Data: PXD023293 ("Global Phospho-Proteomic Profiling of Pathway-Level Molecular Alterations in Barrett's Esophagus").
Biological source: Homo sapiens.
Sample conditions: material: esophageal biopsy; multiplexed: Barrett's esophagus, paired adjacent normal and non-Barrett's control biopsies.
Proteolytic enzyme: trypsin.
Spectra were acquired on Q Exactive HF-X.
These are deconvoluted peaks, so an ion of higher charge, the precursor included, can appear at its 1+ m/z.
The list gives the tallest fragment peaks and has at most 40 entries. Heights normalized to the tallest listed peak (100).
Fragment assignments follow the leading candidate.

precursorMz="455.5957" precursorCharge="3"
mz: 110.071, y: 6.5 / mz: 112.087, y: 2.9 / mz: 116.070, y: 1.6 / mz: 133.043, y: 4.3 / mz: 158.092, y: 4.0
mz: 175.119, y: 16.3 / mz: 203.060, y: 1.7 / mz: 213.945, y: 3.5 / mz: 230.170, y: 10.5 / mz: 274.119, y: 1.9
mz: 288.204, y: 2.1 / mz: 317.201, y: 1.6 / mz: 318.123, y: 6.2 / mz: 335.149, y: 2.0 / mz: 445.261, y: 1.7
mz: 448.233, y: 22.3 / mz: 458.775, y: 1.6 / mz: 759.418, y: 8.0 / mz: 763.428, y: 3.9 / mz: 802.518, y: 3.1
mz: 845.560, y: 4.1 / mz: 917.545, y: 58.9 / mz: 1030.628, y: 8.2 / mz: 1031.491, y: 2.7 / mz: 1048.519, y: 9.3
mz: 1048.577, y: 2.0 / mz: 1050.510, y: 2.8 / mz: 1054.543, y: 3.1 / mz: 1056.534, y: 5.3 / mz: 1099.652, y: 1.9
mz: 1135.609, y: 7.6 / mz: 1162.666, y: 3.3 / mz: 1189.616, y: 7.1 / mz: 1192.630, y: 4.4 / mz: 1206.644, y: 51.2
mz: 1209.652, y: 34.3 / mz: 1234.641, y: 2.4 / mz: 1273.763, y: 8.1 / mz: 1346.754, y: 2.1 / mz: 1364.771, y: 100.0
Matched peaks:
112.087,imm. R-NH3
133.043,imm. C(cam)
158.092,y1-NH3
175.119,y1
230.170,intact tag
317.201,b1
318.123,y2-NH3
335.149,y2
445.261,b2
448.233,y3
802.518,b3
917.545,b4
1030.628,b5
1048.577,y6
1364.771,p
ID: [TMT6plex]-SQK[TMT6plex]DIC[Carbamidomethyl]R
Confidence: about even, 50%
Other contenders: [TMT6plex]-SQK[TMT6plex]DLC[Carbamidomethyl]R - about even, 50%
Measured neutral mass: 1363.765 Da